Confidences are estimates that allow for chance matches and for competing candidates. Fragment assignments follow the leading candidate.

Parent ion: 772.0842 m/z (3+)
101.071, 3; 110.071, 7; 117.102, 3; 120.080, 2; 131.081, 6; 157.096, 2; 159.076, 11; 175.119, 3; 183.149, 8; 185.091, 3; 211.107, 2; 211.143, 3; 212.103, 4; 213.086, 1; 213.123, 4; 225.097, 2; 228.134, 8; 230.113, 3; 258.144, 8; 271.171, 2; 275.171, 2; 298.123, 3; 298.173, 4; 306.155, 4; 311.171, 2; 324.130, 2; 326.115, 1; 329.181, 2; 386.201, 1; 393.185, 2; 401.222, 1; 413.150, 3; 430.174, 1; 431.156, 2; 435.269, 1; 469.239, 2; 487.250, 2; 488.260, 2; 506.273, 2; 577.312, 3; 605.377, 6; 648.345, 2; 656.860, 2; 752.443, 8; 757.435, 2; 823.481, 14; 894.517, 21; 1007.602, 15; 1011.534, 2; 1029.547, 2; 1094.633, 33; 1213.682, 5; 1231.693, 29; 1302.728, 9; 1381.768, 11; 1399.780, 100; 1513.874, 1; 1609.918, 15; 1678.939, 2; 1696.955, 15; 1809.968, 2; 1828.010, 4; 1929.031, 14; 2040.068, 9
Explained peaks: 101.071 = Imm-Q | 110.071 = Imm-H | 120.080 = Imm-F | 131.081 = a_2 | 157.096 = internal SP-CO | 159.076 = b_2 | 175.119 = y_1 | 183.149 = internal PI-CO | 185.091 = internal SP | 211.143 = internal PI | 212.103 = internal QT-H2O | 225.097 = internal HS | 228.134 = internal VQ | 230.113 = internal QT | 258.144 = b_3 | 298.173 = internal SPI | 306.155 = internal PAH | 311.171 = internal VQT-H2O | 329.181 = internal VQT | 386.201 = b_4 | 393.185 = internal PAHS | 435.269 = y_3 | 469.239 = b_5-H2O | 487.250 = b_5 | 506.273 = internal PAHSL | 577.312 = internal PAHSLA | 605.377 = y_5 | 752.443 = y_6 | 823.481 = y_7 | 894.517 = y_8 | 1007.602 = y_9 | 1094.633 = y_10 | 1213.682 = y_11-H2O | 1231.693 = y_11 | 1302.728 = y_12 | 1381.768 = y_13-H2O | 1399.780 = y_13 | 1609.918 = y_15 | 1678.939 = y_16-H2O | 1696.955 = y_16 | 1809.968 = y_17-H2O | 1929.031 = y_18 | 2040.068 = y_19-NH3
Best candidate: SAVQTMSPIPAHSLAAFGLFLR 99%
Elemental formula: C106H168N28O28S | Theoretical neutral mass: 2313.2304 Da | Order not shown by the fragments: S1-A2, P8-I9, G18-L19, F20-L21

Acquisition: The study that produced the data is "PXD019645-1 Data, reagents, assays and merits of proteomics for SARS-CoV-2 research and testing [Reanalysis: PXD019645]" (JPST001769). Proteins were proteolysed with trypsin. Recorded on Orbitrap Fusion Lumos.